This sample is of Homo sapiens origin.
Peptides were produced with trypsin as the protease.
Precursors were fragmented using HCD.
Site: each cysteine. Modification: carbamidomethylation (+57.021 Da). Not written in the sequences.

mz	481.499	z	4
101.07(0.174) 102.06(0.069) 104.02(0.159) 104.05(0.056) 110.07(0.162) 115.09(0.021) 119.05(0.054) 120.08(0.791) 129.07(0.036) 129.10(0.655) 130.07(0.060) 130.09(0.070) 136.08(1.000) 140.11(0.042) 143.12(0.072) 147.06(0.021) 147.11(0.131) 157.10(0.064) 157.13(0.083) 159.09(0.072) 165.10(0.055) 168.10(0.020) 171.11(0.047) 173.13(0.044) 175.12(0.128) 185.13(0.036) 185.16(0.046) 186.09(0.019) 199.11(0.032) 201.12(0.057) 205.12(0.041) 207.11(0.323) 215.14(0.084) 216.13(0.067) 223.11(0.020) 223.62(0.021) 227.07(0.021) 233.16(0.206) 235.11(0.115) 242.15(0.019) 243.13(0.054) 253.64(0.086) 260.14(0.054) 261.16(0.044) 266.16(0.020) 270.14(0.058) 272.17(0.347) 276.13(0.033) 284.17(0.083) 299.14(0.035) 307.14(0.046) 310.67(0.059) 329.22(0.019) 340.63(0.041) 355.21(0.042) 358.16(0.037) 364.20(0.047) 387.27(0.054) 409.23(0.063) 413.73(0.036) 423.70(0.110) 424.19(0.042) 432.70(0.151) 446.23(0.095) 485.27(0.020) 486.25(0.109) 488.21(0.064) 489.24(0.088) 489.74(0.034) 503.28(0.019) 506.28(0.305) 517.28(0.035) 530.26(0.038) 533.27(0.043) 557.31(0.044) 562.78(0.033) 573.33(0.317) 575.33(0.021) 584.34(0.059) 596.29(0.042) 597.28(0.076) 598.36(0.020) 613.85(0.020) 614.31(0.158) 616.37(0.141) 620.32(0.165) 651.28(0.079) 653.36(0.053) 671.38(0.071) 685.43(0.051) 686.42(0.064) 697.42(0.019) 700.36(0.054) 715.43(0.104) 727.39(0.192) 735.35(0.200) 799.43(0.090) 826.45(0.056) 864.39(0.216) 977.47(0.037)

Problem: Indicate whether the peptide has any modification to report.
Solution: No modification to report.

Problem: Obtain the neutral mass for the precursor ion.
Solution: 1921.967 Da, calculated as (m/z − 1.00728) × 4.

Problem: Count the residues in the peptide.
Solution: Peptide length = 17 residues.

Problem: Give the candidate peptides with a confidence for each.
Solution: VGIKDASQFIEDNPHPR
Certainty: 99%
Not ruled out: n/a

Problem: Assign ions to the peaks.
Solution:
101.07 → imm(Q)
102.06 → imm(E)
110.07 → imm(H)
120.08 → imm(F)
129.10 → a(2)
143.12 → int GI-CO
157.10 → b(2)
171.11 → int GI
175.12 → y(1)
205.12 → y(3)++
215.14 → int IE-CO
233.16 → int FI-CO
243.13 → int IE
253.64 → y(4)++
261.16 → int FI
272.17 → y(2)
276.13 → int QF
310.67 → y(5)++
358.16 → int IED
409.23 → y(3)
423.70 → y(7)-H2O++
424.19 → y(7)-NH3++
432.70 → y(7)++
489.24 → y(8)++
506.28 → y(4)
562.78 → y(9)++
584.34 → b(6)
620.32 → y(5)
653.36 → b(7)-H2O
671.38 → b(7)
735.35 → y(6)
799.43 → b(8)
864.39 → y(7)
977.47 → y(8)

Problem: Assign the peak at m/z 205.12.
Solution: It is y(3)++ at m/z 205.12: the last 3 residues (HPR), charge 2+.

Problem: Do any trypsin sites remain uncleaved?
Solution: Yes; the enzyme missed 1, after K4.

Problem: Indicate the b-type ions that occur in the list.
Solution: b2, b6, b7 and b8.

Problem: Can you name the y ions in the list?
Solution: y1, y2, y3, y4, y5, y6, y7, y8 and y9.